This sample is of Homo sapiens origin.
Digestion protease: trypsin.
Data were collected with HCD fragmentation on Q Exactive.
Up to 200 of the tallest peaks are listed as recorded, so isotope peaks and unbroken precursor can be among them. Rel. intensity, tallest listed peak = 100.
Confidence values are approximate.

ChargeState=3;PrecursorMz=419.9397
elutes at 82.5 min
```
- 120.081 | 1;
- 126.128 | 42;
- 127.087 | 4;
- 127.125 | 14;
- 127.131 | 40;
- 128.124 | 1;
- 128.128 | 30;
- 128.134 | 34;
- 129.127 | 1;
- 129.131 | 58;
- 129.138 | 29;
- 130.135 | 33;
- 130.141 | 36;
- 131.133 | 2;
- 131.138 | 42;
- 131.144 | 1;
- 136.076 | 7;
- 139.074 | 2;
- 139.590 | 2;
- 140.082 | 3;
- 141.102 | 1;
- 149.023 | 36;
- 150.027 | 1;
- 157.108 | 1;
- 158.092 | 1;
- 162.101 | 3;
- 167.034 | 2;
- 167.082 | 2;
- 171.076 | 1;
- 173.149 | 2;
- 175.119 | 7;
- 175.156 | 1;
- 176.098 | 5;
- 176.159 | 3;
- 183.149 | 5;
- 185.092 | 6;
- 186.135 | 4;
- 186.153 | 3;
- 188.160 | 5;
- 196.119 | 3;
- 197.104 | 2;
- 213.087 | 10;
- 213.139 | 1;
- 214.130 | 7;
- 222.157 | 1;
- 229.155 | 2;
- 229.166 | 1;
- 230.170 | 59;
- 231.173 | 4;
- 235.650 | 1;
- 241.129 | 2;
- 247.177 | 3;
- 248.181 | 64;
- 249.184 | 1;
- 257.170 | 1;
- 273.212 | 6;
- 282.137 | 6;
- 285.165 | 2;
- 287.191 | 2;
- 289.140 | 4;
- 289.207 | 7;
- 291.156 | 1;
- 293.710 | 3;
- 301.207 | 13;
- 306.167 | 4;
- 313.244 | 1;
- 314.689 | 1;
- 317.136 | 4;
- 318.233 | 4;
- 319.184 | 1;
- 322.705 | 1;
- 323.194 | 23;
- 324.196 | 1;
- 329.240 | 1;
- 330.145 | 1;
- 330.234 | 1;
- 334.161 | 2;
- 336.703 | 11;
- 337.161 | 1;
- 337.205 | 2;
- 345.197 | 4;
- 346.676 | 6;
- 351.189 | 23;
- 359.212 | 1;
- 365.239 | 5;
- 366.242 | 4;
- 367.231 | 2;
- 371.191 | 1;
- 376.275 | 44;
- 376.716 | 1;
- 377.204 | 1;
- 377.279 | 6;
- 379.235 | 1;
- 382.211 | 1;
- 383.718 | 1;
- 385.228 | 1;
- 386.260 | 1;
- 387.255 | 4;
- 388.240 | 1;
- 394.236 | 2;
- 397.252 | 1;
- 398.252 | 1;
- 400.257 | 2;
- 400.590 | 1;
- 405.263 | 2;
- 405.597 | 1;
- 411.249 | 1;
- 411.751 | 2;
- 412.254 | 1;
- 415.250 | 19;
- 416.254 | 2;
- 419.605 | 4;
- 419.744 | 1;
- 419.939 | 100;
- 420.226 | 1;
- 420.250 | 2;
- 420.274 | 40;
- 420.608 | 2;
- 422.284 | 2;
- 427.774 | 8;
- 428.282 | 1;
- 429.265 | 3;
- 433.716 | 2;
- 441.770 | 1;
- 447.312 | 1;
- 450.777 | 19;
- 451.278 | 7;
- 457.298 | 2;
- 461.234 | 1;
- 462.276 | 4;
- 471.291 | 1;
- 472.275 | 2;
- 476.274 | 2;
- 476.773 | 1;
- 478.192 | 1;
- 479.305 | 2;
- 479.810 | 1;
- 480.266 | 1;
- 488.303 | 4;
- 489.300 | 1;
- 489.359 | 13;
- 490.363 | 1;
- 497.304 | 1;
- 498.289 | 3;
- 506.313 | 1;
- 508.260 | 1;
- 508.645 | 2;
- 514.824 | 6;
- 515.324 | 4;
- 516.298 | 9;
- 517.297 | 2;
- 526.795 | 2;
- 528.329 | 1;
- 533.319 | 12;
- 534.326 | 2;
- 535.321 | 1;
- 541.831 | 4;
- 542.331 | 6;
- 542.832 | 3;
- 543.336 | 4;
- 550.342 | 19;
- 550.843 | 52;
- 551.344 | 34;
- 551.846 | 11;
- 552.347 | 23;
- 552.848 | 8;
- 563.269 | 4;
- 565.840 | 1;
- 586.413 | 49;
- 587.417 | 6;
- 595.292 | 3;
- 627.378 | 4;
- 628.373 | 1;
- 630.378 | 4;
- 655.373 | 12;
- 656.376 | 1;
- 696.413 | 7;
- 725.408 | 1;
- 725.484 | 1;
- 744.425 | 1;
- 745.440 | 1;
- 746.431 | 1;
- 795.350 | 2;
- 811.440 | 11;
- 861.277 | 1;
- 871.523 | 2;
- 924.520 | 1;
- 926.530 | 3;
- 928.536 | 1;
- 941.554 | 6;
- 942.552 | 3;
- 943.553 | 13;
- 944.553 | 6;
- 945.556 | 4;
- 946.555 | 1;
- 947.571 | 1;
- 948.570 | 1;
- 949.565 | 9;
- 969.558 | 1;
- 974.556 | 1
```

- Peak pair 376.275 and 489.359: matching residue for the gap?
  The residue mass of leucine or isoleucine (L/I) is 113.084, which matches the gap of 113.084.

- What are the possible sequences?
  [TMT6plex]-ANTRPLK[TMT6plex] [confident]

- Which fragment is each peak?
  376.275 is y1+ +K[TMT6plex]; 489.359 is y2+ +L; 586.413 is y3+ +P; 293.710 is y3++; 422.284 is y5++ +TR; 479.305 is y6++ +N; 301.207 is b1+ +[TMT6plex]-A; 415.250 is b2+ +N; 516.298 is b3+ +T; 336.703 is b4++ +R; 385.228 is b5++ +P; 441.770 is b6++ +L; 725.484 is y4-NH3+; 498.289 is b3-H2O+; 655.373 is b4-NH3+; 376.716 is b5-NH3++; 273.212 is a1+; 387.255 is a2+; 488.303 is a3+; 419.939 is parent+++; 230.170 is tag ion; 126.128 is tag reporter; 127.125 is tag reporter; 127.131 is tag reporter; 128.124 is tag reporter; 128.128 is tag reporter; 128.134 is tag reporter; 129.127 is tag reporter; 129.131 is tag reporter; 129.138 is tag reporter; 130.135 is tag reporter; 130.141 is tag reporter; 131.133 is tag reporter; 131.138 is tag reporter; 131.144 is tag reporter; 231.173 is tag ion iso1; 337.205 is b4++ iso1; 377.279 is y1+ iso1; 416.254 is b2+ iso1; 420.274 is parent+++ iso1; 420.608 is parent+++ iso2; 479.810 is y6++ iso1; 490.363 is y2+ iso1; 517.297 is b3+ iso1; 587.417 is y3+ iso1; 656.376 is b4-NH3+ iso1

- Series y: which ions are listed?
  y1, y2, y3, y5 and y6.

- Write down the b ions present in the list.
  b1, b2, b3, b4, b5 and b6.

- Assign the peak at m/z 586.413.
  m/z 586.413: y3+, the last 3 residues (PLK), charge 1+.